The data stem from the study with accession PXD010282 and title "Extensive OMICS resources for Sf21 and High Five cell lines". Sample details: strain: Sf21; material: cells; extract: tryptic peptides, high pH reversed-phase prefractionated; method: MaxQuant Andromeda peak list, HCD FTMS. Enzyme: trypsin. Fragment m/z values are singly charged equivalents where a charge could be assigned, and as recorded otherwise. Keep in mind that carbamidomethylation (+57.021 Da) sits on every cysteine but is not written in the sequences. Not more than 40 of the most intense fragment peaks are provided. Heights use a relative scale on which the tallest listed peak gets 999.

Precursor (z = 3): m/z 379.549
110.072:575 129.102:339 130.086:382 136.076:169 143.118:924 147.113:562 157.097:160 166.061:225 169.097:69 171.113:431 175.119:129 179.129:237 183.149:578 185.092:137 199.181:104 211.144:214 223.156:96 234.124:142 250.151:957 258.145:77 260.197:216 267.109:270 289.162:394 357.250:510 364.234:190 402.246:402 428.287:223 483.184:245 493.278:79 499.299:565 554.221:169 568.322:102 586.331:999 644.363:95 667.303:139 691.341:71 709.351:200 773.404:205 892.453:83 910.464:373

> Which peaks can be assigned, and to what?
immonium H 110.07 | y1-H2O 129.10 | y1-NH3 130.09 | y1 147.11 | y3²⁺ 179.13 | a2 199.18 | y2 260.20 | y3 357.25 | b3 364.23 | y4 428.29 | int HETD 483.18 | b4 493.28 | y6 644.36 | b6-H2O 691.34 | b6 709.35 | y7 773.40 | y8-H2O 892.45 | y8 910.46

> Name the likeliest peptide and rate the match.
LIHETDAPIK
Est. probability: 0.99

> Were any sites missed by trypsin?
None.